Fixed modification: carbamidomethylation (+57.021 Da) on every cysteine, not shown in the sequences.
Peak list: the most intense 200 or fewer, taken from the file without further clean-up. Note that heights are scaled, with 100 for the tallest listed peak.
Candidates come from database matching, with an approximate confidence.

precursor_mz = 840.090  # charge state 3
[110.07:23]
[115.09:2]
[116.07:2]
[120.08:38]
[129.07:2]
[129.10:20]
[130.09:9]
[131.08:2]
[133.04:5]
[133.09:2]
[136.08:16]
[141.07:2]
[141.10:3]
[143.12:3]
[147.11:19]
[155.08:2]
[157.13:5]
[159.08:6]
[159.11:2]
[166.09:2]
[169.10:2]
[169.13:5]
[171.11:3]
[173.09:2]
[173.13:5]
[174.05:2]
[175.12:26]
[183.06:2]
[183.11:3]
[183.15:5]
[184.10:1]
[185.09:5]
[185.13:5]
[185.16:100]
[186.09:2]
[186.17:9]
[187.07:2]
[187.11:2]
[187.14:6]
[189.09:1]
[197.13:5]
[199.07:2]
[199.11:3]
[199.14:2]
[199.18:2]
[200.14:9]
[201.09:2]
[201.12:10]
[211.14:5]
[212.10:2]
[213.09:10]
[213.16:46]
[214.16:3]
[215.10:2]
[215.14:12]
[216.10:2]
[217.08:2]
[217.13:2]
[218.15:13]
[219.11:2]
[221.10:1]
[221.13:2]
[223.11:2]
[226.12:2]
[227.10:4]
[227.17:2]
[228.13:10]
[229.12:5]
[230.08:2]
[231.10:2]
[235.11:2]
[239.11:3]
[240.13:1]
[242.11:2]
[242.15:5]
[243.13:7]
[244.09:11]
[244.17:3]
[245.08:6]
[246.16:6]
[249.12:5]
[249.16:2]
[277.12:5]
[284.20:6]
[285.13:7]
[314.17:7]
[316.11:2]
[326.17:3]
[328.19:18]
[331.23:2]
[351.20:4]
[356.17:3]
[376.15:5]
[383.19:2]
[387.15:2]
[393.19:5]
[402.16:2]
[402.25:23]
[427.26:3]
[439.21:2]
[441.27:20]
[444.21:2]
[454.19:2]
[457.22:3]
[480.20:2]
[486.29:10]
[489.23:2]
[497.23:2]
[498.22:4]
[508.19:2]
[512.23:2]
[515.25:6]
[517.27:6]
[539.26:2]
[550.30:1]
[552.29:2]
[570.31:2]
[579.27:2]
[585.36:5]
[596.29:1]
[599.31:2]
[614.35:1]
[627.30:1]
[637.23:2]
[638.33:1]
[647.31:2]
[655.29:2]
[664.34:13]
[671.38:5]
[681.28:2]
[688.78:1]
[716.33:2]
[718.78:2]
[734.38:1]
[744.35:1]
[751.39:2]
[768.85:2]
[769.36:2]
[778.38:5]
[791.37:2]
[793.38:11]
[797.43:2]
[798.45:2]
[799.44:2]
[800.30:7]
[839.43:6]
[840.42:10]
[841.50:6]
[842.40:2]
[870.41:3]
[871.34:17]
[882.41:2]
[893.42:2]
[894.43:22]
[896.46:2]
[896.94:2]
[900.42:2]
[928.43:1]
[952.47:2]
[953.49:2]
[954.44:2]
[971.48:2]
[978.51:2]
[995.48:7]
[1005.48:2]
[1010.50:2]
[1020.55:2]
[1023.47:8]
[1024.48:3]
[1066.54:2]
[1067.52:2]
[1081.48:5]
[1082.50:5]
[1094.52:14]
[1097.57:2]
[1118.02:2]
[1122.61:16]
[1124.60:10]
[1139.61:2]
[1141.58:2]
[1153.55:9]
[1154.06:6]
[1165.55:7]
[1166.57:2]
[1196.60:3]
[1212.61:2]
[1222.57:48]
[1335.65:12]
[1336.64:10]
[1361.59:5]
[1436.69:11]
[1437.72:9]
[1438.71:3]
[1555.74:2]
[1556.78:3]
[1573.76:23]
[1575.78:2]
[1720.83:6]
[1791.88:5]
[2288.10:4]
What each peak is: 110.07 [imm(H)], 120.08 [imm(F)], 129.07 [GA internal], 131.08 [AS-CO internal], 141.07 [AS-H2O internal], 143.12 [VA-CO internal], 157.13 [IA-CO internal], 159.08 [AS internal], 171.11 [VA internal], 173.09 [AE-CO internal], 175.12 [y1], 185.13 [IA internal], 185.16 [a2], 186.17 [a2 isotope], 187.14 [TI-CO internal], 189.09 [SE-CO internal], 197.13 [TI-H2O internal], 199.07 [SE-H2O internal], 200.14 [NI-CO internal], 201.09 [AE internal], 213.09 [ET-H2O internal], 213.16 [b2], 214.16 [b2 isotope], 215.14 [TI internal], 216.10 [EN-CO internal], 217.08 [SE internal], 219.11 [AF internal], 221.10 [HT-H2O internal], 228.13 [NI internal], 230.08 [DN internal], 231.10 [ET internal], 239.11 [HT internal], 242.15 [IGA internal], 244.09 [EN internal], 249.12 [EF-CO internal], 277.12 [EF internal], 284.20 [b3], 285.13 [FH internal], 356.17 [AFH internal], 402.16 [ASEN internal], 402.25 [y3], 444.21 [SENI internal], 457.22 [AFHT internal], 512.23 [y8 2+], 517.27 [y4], 596.29 [b6-H2O], 647.31 [y5-NH3], 664.34 [y5], 778.38 [y14-H2O 2+], 793.38 [y6], 894.43 [y7], 1023.47 [y8], 1094.52 [y9], 1153.55 [y21 2+], 1165.55 [y10], 1166.57 [b11-NH3], 1222.57 [y11], 1335.65 [y12], 1436.69 [y13], 1555.74 [y14-H2O], 1573.76 [y14], 1720.83 [y15], 1791.88 [y16], 2288.10 [y21-H2O]
Interpretation: LVASENIAFHTIGAAETEFDNLR (confidence 99%)
PTMs: none
Chemical formula: C111H172N30O37
Theoretical neutral mass: 2517.2500 Da
Explained intensity: 54%
Bond coverage: 17 of 22
Observed mass: 2517.248 Da

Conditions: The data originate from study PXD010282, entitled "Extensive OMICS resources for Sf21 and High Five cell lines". The study's record names Spodoptera frugiperda and Trichoplusia ni. Sample details: strain: Sf21; material: cells; extract: tryptic peptides, high pH reversed-phase prefractionated; method: MaxQuant Andromeda peak list, HCD FTMS. The peptides come from proteins digested with trypsin. Fragments with a clear isotope pattern were recalculated as singly charged ions.